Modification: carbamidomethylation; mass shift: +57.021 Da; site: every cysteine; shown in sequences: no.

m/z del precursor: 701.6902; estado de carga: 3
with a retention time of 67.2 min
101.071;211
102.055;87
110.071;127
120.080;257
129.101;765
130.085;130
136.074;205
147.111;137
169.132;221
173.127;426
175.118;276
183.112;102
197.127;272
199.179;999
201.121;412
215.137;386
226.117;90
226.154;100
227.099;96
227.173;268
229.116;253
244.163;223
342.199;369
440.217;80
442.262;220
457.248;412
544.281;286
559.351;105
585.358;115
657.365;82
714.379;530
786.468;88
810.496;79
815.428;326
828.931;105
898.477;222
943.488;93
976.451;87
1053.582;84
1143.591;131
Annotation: 101.07 [Q immonium], 136.07 [Y immonium], 175.12 [y1], 199.18 [a2], 227.17 [b2], 342.20 [internal IDL], 440.22 [y4-NH3], 457.25 [y4], 544.28 [y5], 657.37 [y6], 714.38 [y7], 815.43 [y8], 943.49 [y9], 976.45 [b9]
Top hit: LIAGDYDIDLAQTGLSPQGR, 0.90
Modifications: none | Molecular formula: C91H147N25O32 | Monoisotopic mass: 2102.0644 Da | Precursor mass error: -7.4 ppm | Share of listed intensity explained: 45% | Bonds covered: 9 of 19 | Protein match: Oligopeptide-binding lipoprotein (SCO5477, O86572) | Position in protein: 299-318 | Species: Streptomyces coelicolor | Order not fixed by the main ion series: A3-D9, L10-A11, P17-G19

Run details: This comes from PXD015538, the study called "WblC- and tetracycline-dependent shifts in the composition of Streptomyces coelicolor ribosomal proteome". The origin of the sample is Streptomyces coelicolor A3(2). Conditions of this sample: strain: A3(2); material: 70S ribosome fraction; genotype: wild type; treatment: untreated. The digest was prepared with trypsin. MS2 spectra: HCD, acquired on Q Exactive.